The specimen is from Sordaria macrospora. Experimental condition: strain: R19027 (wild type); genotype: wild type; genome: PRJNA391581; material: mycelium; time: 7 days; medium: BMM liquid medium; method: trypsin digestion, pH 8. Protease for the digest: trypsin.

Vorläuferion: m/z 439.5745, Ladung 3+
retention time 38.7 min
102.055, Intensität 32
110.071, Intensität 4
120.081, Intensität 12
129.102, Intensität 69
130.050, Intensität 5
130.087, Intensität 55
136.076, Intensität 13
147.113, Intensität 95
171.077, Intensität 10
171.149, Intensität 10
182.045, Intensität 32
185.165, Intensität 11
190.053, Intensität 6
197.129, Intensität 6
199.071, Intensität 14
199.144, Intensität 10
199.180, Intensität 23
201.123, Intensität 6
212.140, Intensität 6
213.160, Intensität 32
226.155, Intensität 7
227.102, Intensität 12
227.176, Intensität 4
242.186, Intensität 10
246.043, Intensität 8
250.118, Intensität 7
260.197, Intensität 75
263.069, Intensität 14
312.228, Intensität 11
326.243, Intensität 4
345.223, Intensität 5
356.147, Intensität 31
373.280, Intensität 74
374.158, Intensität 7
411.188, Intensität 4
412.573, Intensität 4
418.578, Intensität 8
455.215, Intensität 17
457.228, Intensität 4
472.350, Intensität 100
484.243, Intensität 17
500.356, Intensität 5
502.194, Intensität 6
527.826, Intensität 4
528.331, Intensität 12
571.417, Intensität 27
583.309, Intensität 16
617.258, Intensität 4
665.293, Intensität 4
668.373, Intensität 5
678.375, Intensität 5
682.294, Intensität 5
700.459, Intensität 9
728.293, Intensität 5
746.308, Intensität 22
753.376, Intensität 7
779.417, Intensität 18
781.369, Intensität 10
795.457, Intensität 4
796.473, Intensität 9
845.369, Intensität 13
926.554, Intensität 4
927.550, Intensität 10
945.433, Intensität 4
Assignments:
m/z 147.113: y1 +K
m/z 260.197: y2 +I
m/z 373.280: y3 +L
m/z 472.350: y4 +V
m/z 571.417: y5 +V
m/z 700.459: y6 +E
m/z 926.554: y8 +PE
m/z 527.826: y9²⁺ +K
m/z 263.069: b2 +DM(ox)
m/z 617.258: b5 +KPE
m/z 746.308: b6 +E
m/z 845.369: b7 +V
m/z 129.102: y1-H2O
m/z 130.087: y1-NH3
m/z 242.186: y2-H2O
m/z 199.071: b2-CH4SO
m/z 728.293: b6-H2O
m/z 781.369: b7-CH4SO
m/z 171.149: internal VV-CO
m/z 185.165: internal VL-CO
m/z 199.144: internal VV
m/z 199.180: internal LI-CO
m/z 213.160: internal VL
m/z 226.155: internal KP
m/z 227.102: internal PE
m/z 227.176: internal LI
m/z 312.228: internal VVL
m/z 326.243: internal VLI
m/z 356.147: internal PEE
m/z 455.215: internal PEEV
m/z 457.228: internal EEVV
m/z 484.243: internal KPEE
m/z 102.055: immonium E
Hits:
#1 DM(ox)KPEEVVLIK - 99%
Formula: C58H101N13O19S | Monoisotopic mass: 1315.7057 Da | Cleavages seen: 8 of 10 | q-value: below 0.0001 | Residues whose order the peaks leave open: D1-M2, P4-E5